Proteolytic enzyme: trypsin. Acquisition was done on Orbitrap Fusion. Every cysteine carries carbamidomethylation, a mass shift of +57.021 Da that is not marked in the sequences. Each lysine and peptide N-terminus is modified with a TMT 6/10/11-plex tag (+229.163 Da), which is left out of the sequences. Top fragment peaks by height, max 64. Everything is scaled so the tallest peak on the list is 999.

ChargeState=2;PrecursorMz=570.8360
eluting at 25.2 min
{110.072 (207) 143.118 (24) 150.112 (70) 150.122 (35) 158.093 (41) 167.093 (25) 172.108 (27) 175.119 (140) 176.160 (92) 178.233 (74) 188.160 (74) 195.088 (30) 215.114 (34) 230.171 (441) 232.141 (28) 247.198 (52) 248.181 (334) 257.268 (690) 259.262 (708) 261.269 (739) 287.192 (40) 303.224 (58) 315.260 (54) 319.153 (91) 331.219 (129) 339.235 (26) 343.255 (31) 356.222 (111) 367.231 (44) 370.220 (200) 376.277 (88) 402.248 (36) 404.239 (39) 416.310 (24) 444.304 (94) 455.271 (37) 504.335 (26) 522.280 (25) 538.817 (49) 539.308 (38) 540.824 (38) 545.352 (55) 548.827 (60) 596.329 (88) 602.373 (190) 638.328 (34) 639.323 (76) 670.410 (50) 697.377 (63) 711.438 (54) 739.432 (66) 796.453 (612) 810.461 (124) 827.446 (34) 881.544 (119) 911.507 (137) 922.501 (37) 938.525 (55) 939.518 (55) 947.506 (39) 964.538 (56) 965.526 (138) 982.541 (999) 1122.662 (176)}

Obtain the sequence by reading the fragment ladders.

The precursor at m/z 570.8360, charge 2+, has a neutral mass of 1139.657 Da.

y ladder (C-terminus first), start = water + proton (19.018):
y1 175.119: +156.101 = R
y2 232.141: +57.022 = G
y4 402.248: +170.107 = a gap consistent with A + V, or G + L/I
y5 539.308: +137.060 = H
y6 596.329: +57.021 = G
y7 697.377: +101.048 = T
y8 810.461: +113.084 = L/I
Going from the last y ion to the whole peptide (MH+): 330.20 = T with the terminal +229.16

b series, read from the N-terminus, beginning at a proton (1.007):
b1 331.219: +330.212 = T with the terminal +229.16
b2 444.304: +113.085 = L/I
b3 545.352: +101.048 = T
b4 602.373: +57.021 = G
b5 739.432: +137.059 = H
b6 796.453: +57.021 = G
Delta mass, final b ion to full peptide (MH+ minus water): 326.20 = residues left unassigned

Joining the ladders at b 796.453 and y 232.141: 113.08 = L/I

The spectrum is assigned to TLTGHGIGR, calculated mass 1139.661 Da. The masses do not tell L from I, so that choice is not read from the ladders.

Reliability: 99%
Identified fragments:
175.119 → y1 +R
232.141 → y2 +G
402.248 → y4 +GI
539.308 → y5 +H
596.329 → y6 +G
697.377 → y7 +T
810.461 → y8 +L
331.219 → b1 +T
444.304 → b2 +L
545.352 → b3 +T
602.373 → b4 +G
739.432 → b5 +H
370.220 → b5^2
796.453 → b6 +G
455.271 → b7^2 +I
158.093 → y1-17
215.114 → y2-17
522.280 → y5-17
303.224 → a1
416.310 → a2
711.438 → a5
110.072 → immonium H
230.171 → whole tag